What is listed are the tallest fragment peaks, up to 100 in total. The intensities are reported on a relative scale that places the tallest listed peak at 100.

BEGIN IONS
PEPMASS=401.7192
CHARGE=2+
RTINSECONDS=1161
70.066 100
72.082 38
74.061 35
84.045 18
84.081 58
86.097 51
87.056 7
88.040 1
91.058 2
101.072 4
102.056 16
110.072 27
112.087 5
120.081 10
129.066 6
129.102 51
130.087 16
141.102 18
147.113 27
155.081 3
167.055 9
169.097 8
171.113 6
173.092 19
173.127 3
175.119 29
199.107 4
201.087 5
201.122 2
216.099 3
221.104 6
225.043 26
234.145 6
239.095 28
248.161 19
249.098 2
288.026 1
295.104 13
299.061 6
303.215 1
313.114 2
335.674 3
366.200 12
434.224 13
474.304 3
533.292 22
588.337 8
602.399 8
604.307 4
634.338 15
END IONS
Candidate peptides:
1. APTVGETK [secure]
Precursor error: +0.8 ppm
Intensity explained: 60%
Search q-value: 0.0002
Residues whose order the peaks leave open: G5-E6
Labelled peaks: 70.066 immonium P, 72.082 immonium V, 74.061 immonium T, 84.045 immonium E-H2O, 84.081 immonium K-NH3, 102.056 immonium E, 129.102 y1-H2O, 130.087 y1-NH3, 141.102 a2, 147.113 y1, 169.097 b2, 248.161 y2, 366.200 y7²⁺, 434.224 y4, 533.292 y5, 634.338 y6

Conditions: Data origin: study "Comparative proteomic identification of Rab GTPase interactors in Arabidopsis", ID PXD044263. Species sampled: Arabidopsis thaliana. The sample: strain: Col-0; material: roots; treatment: naphthyl acetic acid; dose: 5 µM; time: 3 days after treatment (17 days growth); medium: 0.3x Murashige and Skoog, 1% sucrose, liquid; extract: anti-GFP co-immunoprecipitation of crosslinked microsomes. The digestion used trypsin. Data acquired on Q Exactive.